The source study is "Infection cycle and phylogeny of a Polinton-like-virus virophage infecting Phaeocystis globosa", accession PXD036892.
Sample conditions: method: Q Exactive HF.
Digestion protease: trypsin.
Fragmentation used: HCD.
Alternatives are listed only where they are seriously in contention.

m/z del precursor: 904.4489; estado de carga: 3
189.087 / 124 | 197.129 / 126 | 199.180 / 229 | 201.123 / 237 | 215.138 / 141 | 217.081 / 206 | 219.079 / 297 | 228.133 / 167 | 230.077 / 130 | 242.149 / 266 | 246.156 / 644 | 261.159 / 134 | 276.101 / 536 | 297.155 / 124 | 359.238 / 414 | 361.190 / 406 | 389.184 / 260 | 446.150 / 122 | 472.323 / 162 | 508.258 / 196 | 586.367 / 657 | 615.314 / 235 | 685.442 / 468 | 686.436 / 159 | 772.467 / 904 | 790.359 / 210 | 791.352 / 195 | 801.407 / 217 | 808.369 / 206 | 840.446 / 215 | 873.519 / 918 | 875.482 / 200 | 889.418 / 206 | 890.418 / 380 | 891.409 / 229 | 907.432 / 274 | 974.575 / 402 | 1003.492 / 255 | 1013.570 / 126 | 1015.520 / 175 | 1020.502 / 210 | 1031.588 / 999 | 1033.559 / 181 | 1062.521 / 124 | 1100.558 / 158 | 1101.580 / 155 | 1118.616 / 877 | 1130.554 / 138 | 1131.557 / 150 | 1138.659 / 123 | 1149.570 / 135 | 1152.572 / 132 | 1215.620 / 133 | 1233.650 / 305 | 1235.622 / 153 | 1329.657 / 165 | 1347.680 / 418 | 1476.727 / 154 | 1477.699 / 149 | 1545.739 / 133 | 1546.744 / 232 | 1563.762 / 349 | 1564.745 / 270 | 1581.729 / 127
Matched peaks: y2 +AR at 246.16, y3 +L at 359.24, y4 +L at 472.32, y5 +N at 586.37, y6 +V at 685.44, y7 +S at 772.47, y8 +T at 873.52, y9 +T at 974.58, y10 +G at 1031.59, y11 +S at 1118.62, y12 +D at 1233.65, y13 +N at 1347.68, y14 +E at 1476.73, y15 +S at 1563.76, b2 +AM[Oxidation] at 219.08, b3 +G at 276.10, b4 +L at 389.18, b8 at 808.37, b9 +V at 907.43, b10 +L at 1020.50, b12 +QS at 1235.62, y10-H2O at 1013.57, y11-NH3 at 1101.58, y12-H2O at 1215.62, y13-H2O at 1329.66, y15-H2O at 1545.74, y15-NH3 at 1546.74, b8-H2O at 790.36, b8-NH3 at 791.35, b9-H2O at 889.42, b9-NH3 at 890.42, b10-NH3 at 1003.49, b11-H2O at 1130.55, b11-NH3 at 1131.56, a4 at 361.19, int(TS) at 189.09, int(TV) at 201.12, int(SE) at 217.08, int(NL) at 228.13, int(ND) at 230.08, int(LQ) at 242.15, int(LF) at 261.16, int(SEND) at 446.15
Hits: {"AM[Oxidation]GLFGNTVLQSENDSGTTSVNLLAR": 0.99}
PTMs: oxidation on M2
Matched intensity: 79%
Backbone bonds with an ion: 20 of 25
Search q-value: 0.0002
Order taken from the database: A1-M2, F5-T8, A25-R26